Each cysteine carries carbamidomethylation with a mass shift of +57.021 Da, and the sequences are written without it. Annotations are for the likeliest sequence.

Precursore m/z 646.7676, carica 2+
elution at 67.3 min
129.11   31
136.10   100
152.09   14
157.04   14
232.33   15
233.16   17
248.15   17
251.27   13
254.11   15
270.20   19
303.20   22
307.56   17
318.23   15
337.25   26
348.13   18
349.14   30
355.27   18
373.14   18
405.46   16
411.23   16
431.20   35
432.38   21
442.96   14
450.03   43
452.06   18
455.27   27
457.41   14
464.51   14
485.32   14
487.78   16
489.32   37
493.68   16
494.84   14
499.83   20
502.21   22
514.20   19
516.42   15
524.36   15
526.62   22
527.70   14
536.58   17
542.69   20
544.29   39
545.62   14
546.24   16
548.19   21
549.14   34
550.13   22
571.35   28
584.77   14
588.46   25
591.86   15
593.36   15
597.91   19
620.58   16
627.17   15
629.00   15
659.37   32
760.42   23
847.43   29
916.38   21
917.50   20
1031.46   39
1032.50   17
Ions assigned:
303.20  y_3 +AGR
431.20  y_4 +Q
544.29  y_5 +L
659.37  y_6 +D
760.42  y_7 +T
847.43  y_8 +S
916.38  y_9-H3PO4
1031.46  y_10-H3PO4
516.42  y_10-H3PO4 2+
348.13  b_3-H3PO4
597.91  precursor-H3PO4 2+
1032.50  y_10-H3PO4 isotope
Top candidate: YDS(ph)STDLQAGR
Confidence: 95%
Chemical formula: C49H78N15O24P | Matched intensity: 22% | Protein: Protein SQS1 (SQS1, P53866) | Organism: Saccharomyces cerevisiae | Observed mass: 1291.521 Da | Stretches of unproven order: Y1-S3, A9-R11

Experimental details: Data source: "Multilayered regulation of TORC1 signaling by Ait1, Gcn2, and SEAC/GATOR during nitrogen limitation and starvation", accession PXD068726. The sample under study is from Saccharomyces cerevisiae. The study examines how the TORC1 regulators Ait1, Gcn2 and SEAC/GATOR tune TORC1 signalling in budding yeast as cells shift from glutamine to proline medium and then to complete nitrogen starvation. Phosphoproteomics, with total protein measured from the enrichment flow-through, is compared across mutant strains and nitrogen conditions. The digest was prepared with trypsin. Instrument | Orbitrap Fusion Lumos. MS2 resolution: low (0.5 m/z tolerance).